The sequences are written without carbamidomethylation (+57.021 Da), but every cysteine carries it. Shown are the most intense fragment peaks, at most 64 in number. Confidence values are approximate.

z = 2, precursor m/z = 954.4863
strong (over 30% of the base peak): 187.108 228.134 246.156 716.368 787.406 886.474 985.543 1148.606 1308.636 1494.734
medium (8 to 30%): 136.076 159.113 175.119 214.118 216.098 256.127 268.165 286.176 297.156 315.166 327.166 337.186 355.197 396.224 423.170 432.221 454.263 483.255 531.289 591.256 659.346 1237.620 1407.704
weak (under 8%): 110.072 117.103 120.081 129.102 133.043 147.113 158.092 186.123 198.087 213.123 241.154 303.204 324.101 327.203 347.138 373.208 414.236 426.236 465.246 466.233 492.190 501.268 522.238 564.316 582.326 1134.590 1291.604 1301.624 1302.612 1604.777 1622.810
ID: SVVQSVCYVVAGGAVGEAR (almost certain)
Molecular formula: C81H134N24O27S | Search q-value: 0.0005 | Precursor neutral mass: 1906.958 Da | Residues whose order the peaks leave open: S1-V2, G13-A14, G16-E17
Identified fragments:
  133.043 C(cam) immonium
  136.076 Y immonium
  158.092 y1-NH3
  159.113 a2
  175.119 y1
  187.108 b2
  198.087 int. QS-H2O
  216.098 int. QS
  228.134 int. VQ
  246.156 y2
  268.165 b3-H2O
  286.176 b3
  297.156 int. VQS-H2O
  315.166 int. VQS
  324.101 int. CY
  327.203 int. VVQ
  347.138 int. SVC
  396.224 b4-H2O
  414.236 b4
  423.170 int. VCY
  432.221 y4
  483.255 b5-H2O
  501.268 b5
  522.238 int. VCYV
  531.289 y5
  582.326 b6-H2O
  659.346 y7
  716.368 y8
  787.406 y9
  886.474 y10
  985.543 y11
  1148.606 y12
  1291.604 y13-NH3
  1308.636 y13
  1407.704 y14
  1494.734 y15
  1604.777 y16-H2O
  1622.810 y16

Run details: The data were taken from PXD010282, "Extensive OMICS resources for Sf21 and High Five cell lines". Organisms in this study: Spodoptera frugiperda and Trichoplusia ni. Sample details: strain: Sf21; material: cells; extract: tryptic peptides, high pH reversed-phase prefractionated; method: MaxQuant Andromeda peak list, HCD FTMS. The enzyme used for digestion was trypsin. Fragment m/z values are singly charged equivalents where a charge could be assigned, and as recorded otherwise.